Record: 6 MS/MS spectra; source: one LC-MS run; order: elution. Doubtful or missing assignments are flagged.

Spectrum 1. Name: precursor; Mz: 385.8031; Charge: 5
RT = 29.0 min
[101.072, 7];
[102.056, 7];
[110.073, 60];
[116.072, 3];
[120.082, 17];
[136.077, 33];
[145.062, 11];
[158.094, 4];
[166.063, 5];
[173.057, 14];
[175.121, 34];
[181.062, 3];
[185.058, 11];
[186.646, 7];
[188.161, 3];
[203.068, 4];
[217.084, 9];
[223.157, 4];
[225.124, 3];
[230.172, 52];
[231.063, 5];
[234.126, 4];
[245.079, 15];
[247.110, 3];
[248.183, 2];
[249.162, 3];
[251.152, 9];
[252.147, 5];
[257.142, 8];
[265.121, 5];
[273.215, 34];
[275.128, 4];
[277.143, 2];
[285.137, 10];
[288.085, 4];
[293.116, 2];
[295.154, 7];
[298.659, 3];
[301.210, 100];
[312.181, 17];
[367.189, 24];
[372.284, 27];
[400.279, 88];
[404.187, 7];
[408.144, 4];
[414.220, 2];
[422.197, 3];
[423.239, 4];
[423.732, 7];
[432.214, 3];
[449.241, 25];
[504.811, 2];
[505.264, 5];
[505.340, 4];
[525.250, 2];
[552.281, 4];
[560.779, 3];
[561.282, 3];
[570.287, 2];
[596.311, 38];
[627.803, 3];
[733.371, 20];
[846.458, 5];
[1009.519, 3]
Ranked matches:
- [+229.1629]-AVVGDDEYLHFHHR picked at isotope +1 (confidence 99%)
Ion assignments: 175.121 y1, 312.181 y2, 449.241 y3, 225.124 y3++, 596.311 y4, 298.659 y4++, 733.371 y5, 367.189 y5++, 846.458 y6, 423.732 y6++, 1009.519 y7, 505.264 y7++, 301.210 b1, 400.279 b2, 158.094 y1-NH3, 295.154 y2-NH3, 432.214 y3-NH3, 560.779 y8-H2O++, 273.215 a1, 372.284 a2, 145.062 internal GD-CO, 173.057 internal GD, 203.068 internal DD-CO, 217.084 internal DE-CO, 223.157 internal LH-CO, 231.063 internal DD, 245.079 internal DE, 251.152 internal LH, 257.142 internal HF-CO, 265.121 internal EY-CO, 275.128 internal HH, 285.137 internal HF, 288.085 internal GDD, 293.116 internal EY, 408.144 internal DEY, 414.220 internal YLH, 422.197 internal HFH, 102.056 Imm-E, 110.073 Imm-H, 120.082 Imm-F, 136.077 Imm-Y, 230.172 cleaved tag, 561.282 y8-H2O++ M+1

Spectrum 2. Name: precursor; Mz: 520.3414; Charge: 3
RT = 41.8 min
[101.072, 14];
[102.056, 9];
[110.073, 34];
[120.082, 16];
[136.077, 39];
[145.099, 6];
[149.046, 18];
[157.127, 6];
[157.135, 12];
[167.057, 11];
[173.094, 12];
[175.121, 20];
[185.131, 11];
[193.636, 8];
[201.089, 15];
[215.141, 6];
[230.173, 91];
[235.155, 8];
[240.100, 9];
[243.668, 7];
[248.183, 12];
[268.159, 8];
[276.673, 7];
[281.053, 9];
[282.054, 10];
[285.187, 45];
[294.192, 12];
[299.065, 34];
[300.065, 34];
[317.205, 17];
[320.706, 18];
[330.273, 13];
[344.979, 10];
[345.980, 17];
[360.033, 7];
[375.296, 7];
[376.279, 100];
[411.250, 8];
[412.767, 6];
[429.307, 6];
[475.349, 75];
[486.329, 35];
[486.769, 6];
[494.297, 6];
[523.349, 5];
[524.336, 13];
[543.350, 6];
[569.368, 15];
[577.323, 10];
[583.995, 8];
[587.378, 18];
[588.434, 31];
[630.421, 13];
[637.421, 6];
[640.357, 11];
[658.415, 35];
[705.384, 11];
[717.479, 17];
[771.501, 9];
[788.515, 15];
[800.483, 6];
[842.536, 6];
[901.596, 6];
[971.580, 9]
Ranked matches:
- K[+229.1629]QTALAELVK[+229.1629] (confidence 95%)
Ion assignments: 376.279 y1, 475.349 y2, 588.434 y3, 717.479 y4, 788.515 y5, 901.596 y6, 486.329 b2, 243.668 b2++, 587.378 b3, 294.192 b3++, 658.415 b4, 771.501 b5, 842.536 b6, 971.580 b7, 235.155 b2-NH3++, 569.368 b3-H2O, 285.187 b3-H2O++, 320.706 b4-H2O++, 412.767 b6-H2O++, 330.273 a1, 630.421 a4, 145.099 internal TA-CO, 157.135 internal AL-CO, 173.094 internal TA, 185.131 internal AL, 201.089 internal AE, 101.072 Imm-Q, 102.056 Imm-E, 230.173 cleaved tag

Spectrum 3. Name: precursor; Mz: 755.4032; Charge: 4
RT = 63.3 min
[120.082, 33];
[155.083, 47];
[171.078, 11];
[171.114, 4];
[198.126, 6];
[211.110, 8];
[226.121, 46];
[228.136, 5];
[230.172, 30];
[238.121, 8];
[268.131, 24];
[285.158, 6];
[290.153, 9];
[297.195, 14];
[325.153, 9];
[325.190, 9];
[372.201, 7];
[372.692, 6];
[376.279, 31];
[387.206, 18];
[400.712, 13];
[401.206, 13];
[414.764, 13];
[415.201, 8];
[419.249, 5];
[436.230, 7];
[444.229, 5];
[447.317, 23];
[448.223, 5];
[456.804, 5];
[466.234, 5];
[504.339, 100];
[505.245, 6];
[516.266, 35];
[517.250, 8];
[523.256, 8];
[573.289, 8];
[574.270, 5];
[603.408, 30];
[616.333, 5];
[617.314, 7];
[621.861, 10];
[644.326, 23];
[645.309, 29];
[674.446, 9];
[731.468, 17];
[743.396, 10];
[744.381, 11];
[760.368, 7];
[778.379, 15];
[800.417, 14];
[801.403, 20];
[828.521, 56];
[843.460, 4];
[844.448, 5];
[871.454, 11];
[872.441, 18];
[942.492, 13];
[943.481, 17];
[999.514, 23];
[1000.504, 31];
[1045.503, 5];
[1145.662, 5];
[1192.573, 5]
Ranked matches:
- [+229.1629]-GNDGAVGAAGPP[+15.9949]GPTGPTGPP[+15.9949]GFPGAVGAK[+229.1629] (confidence 60%)
- other (confidence 40%)
Ion assignments: 376.279 y1, 447.317 y2, 504.339 y3, 603.408 y4, 674.446 y5, 731.468 y6, 828.521 y7, 414.764 y7++, 1145.662 y10, 621.861 y11++, 516.266 b3, 573.289 b4, 644.326 b5, 743.396 b6, 800.417 b7, 871.454 b8, 942.492 b9, 999.514 b10, 616.333 a5, 843.460 a8, 155.083 internal GP, 171.078 internal P[+15.9949]G, 171.114 internal AV, 211.110 internal PP[+15.9949], 226.121 internal AGP, 228.136 internal GAV, 268.131 internal GPP[+15.9949], 285.158 internal GAVG, 325.153 internal GPP[+15.9949]G, 325.190 internal PGAV, 415.201 internal PP[+15.9949]GF, 466.234 internal PP[+15.9949]GPT, 523.256 internal PP[+15.9949]GPTG, 120.082 Imm-F, 230.172 cleaved tag

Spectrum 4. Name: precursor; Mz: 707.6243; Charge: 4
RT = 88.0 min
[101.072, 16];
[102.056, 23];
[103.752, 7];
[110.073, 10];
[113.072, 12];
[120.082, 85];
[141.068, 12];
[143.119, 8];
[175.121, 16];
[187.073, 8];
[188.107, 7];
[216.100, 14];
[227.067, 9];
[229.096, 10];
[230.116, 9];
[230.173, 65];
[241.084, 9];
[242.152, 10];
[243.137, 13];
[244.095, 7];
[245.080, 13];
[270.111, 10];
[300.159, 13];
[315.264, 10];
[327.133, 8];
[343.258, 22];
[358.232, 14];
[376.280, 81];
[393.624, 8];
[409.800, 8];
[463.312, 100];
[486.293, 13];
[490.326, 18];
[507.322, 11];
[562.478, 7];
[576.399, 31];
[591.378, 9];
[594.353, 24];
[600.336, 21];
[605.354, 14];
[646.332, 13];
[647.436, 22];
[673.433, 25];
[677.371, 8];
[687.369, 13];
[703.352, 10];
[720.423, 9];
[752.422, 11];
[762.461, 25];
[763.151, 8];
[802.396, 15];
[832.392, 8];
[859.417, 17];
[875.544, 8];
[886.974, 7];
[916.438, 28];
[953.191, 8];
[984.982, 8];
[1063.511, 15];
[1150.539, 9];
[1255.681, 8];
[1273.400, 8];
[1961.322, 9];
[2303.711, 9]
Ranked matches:
- [+229.1629]-QQNSN[+0.9840]GGFSSTQDTVVALDALSK[+229.1629] picked at isotope +1 (confidence 90%)
Ion assignments: 376.280 y1, 463.312 y2, 576.399 y3, 647.436 y4, 762.461 y5, 875.544 y6, 358.232 b1, 486.293 b2, 600.336 b3, 687.369 b4, 802.396 b5, 859.417 b6, 916.438 b7, 1063.511 b8, 1150.539 b9, 187.073 internal DA, 216.100 internal QD-CO, 230.116 internal TQ, 244.095 internal QD, 300.159 internal ALD, 101.072 Imm-Q, 120.082 Imm-F, 230.173 cleaved tag

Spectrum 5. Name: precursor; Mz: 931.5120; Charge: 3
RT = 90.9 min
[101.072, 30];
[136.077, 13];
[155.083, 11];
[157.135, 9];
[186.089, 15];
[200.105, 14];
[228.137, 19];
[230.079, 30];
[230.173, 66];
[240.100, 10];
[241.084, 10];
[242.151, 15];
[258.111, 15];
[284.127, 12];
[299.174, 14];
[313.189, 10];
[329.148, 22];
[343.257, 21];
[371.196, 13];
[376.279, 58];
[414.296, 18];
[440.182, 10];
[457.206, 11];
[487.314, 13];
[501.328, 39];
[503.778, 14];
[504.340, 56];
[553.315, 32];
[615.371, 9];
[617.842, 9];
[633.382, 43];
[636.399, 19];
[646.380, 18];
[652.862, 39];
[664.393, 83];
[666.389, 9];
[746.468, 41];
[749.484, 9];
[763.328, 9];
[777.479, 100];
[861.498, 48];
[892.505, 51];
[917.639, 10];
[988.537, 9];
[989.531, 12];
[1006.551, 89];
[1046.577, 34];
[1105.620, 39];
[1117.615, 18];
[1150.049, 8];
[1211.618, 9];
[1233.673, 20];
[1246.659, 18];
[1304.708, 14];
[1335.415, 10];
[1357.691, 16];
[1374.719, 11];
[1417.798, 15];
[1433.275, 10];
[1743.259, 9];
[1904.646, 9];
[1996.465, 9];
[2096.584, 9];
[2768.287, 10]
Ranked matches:
- [+229.1629]-LASYLDNVQALQEANADLEQK[+229.1629] picked at isotope +1 (confidence 99%)
Ion assignments: 376.279 y1, 504.340 y2, 633.382 y3, 746.468 y4, 861.498 y5, 1046.577 y7, 1117.615 y8, 1246.659 y9, 1374.719 y10, 343.257 b1, 414.296 b2, 501.328 b3, 664.393 b4, 777.479 b5, 892.505 b6, 1006.551 b7, 1105.620 b8, 1233.673 b9, 1304.708 b10, 1417.798 b11, 487.314 y2-NH3, 615.371 y3-H2O, 1357.691 y10-NH3, 646.380 b4-H2O, 988.537 b7-H2O, 989.531 b7-NH3, 636.399 a4, 749.484 a5, 186.089 internal AN, 200.105 internal QA, 228.137 internal VQ, 230.079 internal DN, 240.100 internal QE-H2O, 242.151 internal LQ, 258.111 internal QE, 299.174 internal VQA, 313.189 internal QAL, 329.148 internal DNV, 371.196 internal LQE, 457.206 internal DNVQ, 101.072 Imm-Q, 136.077 Imm-Y, 230.173 cleaved tag

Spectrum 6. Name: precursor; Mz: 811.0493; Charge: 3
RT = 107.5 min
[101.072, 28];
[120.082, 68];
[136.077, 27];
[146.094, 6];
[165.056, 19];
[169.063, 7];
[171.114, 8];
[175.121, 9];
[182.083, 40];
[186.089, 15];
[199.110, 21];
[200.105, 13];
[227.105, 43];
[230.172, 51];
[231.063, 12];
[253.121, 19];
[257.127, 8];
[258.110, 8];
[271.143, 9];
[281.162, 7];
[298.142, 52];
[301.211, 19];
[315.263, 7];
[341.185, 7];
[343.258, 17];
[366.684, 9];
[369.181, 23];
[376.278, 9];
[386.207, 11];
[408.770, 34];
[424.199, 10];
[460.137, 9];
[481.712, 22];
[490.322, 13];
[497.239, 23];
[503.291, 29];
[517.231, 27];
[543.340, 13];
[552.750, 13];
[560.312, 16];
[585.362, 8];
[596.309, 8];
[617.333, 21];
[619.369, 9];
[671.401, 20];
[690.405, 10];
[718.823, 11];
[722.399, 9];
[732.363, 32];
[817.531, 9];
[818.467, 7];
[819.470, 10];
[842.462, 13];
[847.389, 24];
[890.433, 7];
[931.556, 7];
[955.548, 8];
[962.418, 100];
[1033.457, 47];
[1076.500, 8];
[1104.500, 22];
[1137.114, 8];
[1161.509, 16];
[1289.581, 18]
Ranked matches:
- [+229.1629]-LC[+57.0215]GGDDDAAGQFFPEAAQVAY (confidence 99%)
Ion assignments: 182.083 y1, 253.121 y2, 343.258 b1, 503.291 b2, 560.312 b3, 617.333 b4, 732.363 b5, 847.389 b6, 962.418 b7, 1033.457 b8, 1104.500 b9, 1161.509 b10, 1289.581 b11, 315.263 a1, 1076.500 a9, 171.114 internal VA, 186.089 internal GQ, 199.110 internal PE-CO, 200.105 internal AQ, 227.105 internal PE, 231.063 internal DD, 257.127 internal AGQ, 258.110 internal DAA, 271.143 internal AAQ, 298.142 internal PEA, 369.181 internal PEAA, 497.239 internal PEAAQ, 596.309 internal PEAAQV, 101.072 Imm-Q, 120.082 Imm-F, 136.077 Imm-Y, 230.172 cleaved tag

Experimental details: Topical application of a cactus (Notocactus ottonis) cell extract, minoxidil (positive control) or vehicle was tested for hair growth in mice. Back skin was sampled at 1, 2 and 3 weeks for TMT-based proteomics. Conditions of this sample: organism: Mus musculus; material: skin; treatment: vehicle (propylene glycol, ethanol, water); time: 1 week; fraction: 4. Protein cleavage by trypsin. The mass spectrometer used was Q Exactive, with HCD as the fragmentation method.